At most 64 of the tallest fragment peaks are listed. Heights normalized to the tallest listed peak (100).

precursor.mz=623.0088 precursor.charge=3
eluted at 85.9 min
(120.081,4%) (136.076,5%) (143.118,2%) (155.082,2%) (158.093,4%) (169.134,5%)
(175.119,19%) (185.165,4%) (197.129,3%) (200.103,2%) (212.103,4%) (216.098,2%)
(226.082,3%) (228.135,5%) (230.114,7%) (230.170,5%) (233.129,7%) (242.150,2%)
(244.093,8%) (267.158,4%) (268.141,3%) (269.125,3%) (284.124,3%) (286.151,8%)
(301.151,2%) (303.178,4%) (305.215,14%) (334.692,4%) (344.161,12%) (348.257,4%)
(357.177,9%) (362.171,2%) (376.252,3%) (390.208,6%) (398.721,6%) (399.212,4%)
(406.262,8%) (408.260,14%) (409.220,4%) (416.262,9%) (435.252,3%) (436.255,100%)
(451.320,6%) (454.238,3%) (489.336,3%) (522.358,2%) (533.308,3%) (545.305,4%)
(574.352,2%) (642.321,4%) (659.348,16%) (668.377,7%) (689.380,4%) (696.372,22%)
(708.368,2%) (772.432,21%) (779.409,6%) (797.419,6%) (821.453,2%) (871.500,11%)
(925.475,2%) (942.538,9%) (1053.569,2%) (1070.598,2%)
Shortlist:
1. [TMTpro]-MPYTQAVINEIQR: secure, 99%
Matched intensity: 76%; Bonds covered: 12 of 12; Neutral mass: 1866.005 Da; Stretches of unproven order: none
Matched peaks: [(175.119, "y1 +R"), (303.178, "y2 +Q"), (416.262, "y3 +I"), (545.305, "y4 +E"), (659.348, "y5 +N"), (772.432, "y6 +I"), (871.500, "y7 +V"), (942.538, "y8 +A"), (1070.598, "y9 +Q"), (436.255, "b1 +[TMTpro]-M"), (533.308, "b2 +P"), (696.372, "b3 +Y"), (797.419, "b4 +T"), (925.475, "b5 +Q"), (158.093, "y1-NH3"), (286.151, "y2-NH3"), (642.321, "y5-NH3"), (1053.569, "y9-NH3"), (779.409, "b4-H2O"), (408.260, "a1"), (668.377, "a3"), (200.103, "int(QA)"), (212.103, "int(TQ-H2O)"), (216.098, "int(NE-CO)"), (226.082, "int(NE-H2O)"), (228.135, "int(IN)"), (230.114, "int(TQ)"), (242.150, "int(IQ)"), (244.093, "int(NE)"), (301.151, "int(TQA)"), (344.161, "int(PYT-H2O)"), (357.177, "int(INE)"), (362.171, "int(PYT)"), (136.076, "immonium Y"), (305.215, "cleaved tag")]

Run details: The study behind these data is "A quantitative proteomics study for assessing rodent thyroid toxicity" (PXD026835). Source species: Rattus norvegicus. Sample conditions: strain: Wistar (RjHan:WI), male; material: liver; fraction: 1. The protease used was trypsin. Note that the data were acquired on Q Exactive HF with HCD fragmentation.